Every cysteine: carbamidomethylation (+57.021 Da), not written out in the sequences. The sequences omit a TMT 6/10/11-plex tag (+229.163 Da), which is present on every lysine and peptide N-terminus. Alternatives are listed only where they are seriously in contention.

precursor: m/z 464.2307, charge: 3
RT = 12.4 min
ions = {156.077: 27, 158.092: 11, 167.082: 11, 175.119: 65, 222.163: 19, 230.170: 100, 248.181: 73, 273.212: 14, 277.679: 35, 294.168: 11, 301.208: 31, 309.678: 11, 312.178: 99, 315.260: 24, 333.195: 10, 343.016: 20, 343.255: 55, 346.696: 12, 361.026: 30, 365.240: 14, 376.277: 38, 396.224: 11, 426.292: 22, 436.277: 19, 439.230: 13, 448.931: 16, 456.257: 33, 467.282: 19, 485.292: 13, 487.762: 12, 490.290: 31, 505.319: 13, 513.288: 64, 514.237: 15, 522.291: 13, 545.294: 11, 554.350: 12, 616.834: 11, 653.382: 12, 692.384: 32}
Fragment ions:
175.119 y1 +R
312.178 y2 +H
514.237 y4 +SD
343.255 b1 +I
490.290 b2 +M(ox)
158.092 y1-NH3
294.168 y2-H2O
426.292 b2-CH4SO
554.350 b3-CH4SO
315.260 a1
230.170 cleaved tag
Assignment: IM(ox)QQMSDHR, secure, 98%
Molecular formula: C53[13C]4H96N17[15N]O18S2 | Calculated mass: 1389.6696 Da | Error: +0.5 ppm | Explained intensity: 41% | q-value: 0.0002 | From protein: N(G),N(G)-dimethylarginine dimethylaminohydrolase 1 (Ddah1, O08557) | Residues: 200-208 | Organism: Rattus norvegicus | Precursor neutral mass: 1389.670 Da | Order taken from the database: Q3-M5, S6-D7

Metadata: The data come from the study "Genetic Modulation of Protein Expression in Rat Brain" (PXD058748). Source organism: Rattus norvegicus. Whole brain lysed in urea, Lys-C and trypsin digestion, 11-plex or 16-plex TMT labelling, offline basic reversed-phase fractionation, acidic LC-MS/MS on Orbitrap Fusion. The digest was prepared with trypsin. The fragmentation method was HCD, and the measurements were made on Orbitrap Fusion.